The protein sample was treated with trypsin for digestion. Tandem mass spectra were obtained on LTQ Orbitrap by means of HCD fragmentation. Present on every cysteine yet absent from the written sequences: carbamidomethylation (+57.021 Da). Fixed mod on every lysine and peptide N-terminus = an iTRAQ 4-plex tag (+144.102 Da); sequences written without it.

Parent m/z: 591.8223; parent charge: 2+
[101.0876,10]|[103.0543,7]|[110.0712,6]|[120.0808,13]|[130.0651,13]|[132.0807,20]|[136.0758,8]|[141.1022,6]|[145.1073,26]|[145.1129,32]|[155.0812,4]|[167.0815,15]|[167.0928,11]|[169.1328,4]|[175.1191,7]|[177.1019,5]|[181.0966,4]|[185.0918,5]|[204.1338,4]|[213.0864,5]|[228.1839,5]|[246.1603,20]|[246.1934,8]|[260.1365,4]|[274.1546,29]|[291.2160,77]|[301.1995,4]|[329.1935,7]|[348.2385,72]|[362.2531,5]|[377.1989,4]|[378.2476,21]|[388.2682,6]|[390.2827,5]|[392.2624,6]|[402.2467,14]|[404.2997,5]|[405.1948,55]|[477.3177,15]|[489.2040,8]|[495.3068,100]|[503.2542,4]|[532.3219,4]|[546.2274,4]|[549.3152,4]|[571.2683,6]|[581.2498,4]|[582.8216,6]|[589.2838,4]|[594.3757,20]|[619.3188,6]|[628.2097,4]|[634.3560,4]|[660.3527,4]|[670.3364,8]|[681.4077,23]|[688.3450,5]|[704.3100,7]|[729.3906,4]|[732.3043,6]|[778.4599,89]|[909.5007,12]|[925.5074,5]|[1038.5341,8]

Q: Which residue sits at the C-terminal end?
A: The residue is lysine (K).

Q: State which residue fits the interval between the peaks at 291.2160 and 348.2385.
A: Observed difference: 57.0225. Matching residue: glycine (G). Residue mass: 57.0215.

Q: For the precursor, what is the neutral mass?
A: 1181.630 Da, calculated as (m/z − 1.00728) × 2.

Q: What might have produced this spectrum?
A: EMPSVFGK
Match confidence: 0.99

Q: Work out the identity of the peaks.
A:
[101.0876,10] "?"|[103.0543,7] "?"|[110.0712,6] "?"|[120.0808,13] "immonium F"|[130.0651,13] "?"|[132.0807,20] "?"|[136.0758,8] "?"|[141.1022,6] "?"|[145.1073,26] "?"|[145.1129,32] "?"|[155.0812,4] "?"|[167.0815,15] "PS-H2O internal"|[167.0928,11] "?"|[169.1328,4] "?"|[175.1191,7] "?"|[177.1019,5] "?"|[181.0966,4] "?"|[185.0918,5] "PS internal"|[204.1338,4] "?"|[213.0864,5] "?"|[228.1839,5] "?"|[246.1603,20] "a1"|[246.1934,8] "?"|[260.1365,4] "?"|[274.1546,29] "b1"|[291.2160,77] "y1"|[301.1995,4] "?"|[329.1935,7] "?"|[348.2385,72] "y2"|[362.2531,5] "?"|[377.1989,4] "a2"|[378.2476,21] "?"|[388.2682,6] "?"|[390.2827,5] "?"|[392.2624,6] "?"|[402.2467,14] "?"|[404.2997,5] "?"|[405.1948,55] "b2"|[477.3177,15] "?"|[489.2040,8] "?"|[495.3068,100] "y3"|[503.2542,4] "?"|[532.3219,4] "?"|[546.2274,4] "?"|[549.3152,4] "?"|[571.2683,6] "b4-H2O"|[581.2498,4] "?"|[582.8216,6] "precursor-H2O 2+"|[589.2838,4] "b4"|[594.3757,20] "y4"|[619.3188,6] "?"|[628.2097,4] "?"|[634.3560,4] "?"|[660.3527,4] "a5"|[670.3364,8] "b5-H2O"|[681.4077,23] "y5"|[688.3450,5] "b5"|[704.3100,7] "?"|[729.3906,4] "?"|[732.3043,6] "?"|[778.4599,89] "y6"|[909.5007,12] "y7"|[925.5074,5] "?"|[1038.5341,8] "?"

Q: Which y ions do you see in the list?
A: y1, y2, y3, y4, y5, y6 and y7.

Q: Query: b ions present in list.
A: b1, b2, b4 and b5.